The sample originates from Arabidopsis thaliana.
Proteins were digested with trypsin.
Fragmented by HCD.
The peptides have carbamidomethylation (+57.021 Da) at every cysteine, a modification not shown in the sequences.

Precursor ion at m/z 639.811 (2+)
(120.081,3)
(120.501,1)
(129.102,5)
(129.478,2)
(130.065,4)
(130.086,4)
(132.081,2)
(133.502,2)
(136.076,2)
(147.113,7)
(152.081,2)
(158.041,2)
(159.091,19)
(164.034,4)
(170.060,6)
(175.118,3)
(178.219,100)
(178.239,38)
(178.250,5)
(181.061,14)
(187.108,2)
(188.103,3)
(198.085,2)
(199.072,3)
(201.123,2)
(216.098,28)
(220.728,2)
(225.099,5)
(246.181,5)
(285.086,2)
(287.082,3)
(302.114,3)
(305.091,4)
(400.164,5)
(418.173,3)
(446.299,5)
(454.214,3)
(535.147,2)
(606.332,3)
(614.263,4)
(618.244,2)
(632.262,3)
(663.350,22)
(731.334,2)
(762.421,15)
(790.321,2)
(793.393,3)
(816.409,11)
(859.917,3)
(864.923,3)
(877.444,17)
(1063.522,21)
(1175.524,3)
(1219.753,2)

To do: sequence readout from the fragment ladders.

Precursor at m/z 639.811 and 2+, hence neutral mass 1277.607 Da.

From the C-terminus, the y series, with water plus one proton (19.018) as its origin:
y1 147.113: +128.095 = K
y2 246.181: +99.068 = V
y4 446.299: +200.118 = a gap that may be L/I + S, or T + V (this step gives no order)
y5 606.332: +160.033 = C(+57.02)
y6 663.350: +57.018 = G
y7 762.421: +99.071 = V
y8 877.444: +115.023 = D
y9 1063.522: +186.078 = W
MH+ minus the last y ion: 215.09 = a gap that may be N + T, or Q + S (this step gives no order)

Putting the steps together: {215.09}WDVGC{200.118}VK. This is not a full sequence.

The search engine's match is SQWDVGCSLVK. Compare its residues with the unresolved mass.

215.09 Da is SQ, whose residues add up to 215.091.
200.118 Da is SL, whose residues add up to 200.116.
Its calculated mass is 1277.607 Da, and the precursor gives 1277.607.

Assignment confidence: secure, 99%
Peak labels: {"y1-H2O": 129.102, "y1-NH3": 130.086, "y1": 147.113, "imm(W)": 159.091, "a2": 188.103, "b2-H2O": 198.085, "b2-NH3": 199.072, "b2": 216.098, "y2": 246.181, "int(GCS-H2O)": 287.082, "int(GCS)": 305.091, "int(GCSL)": 418.173, "y4": 446.299, "y5": 606.332, "y6": 663.350, "y7": 762.421, "y8": 877.444, "y9": 1063.522}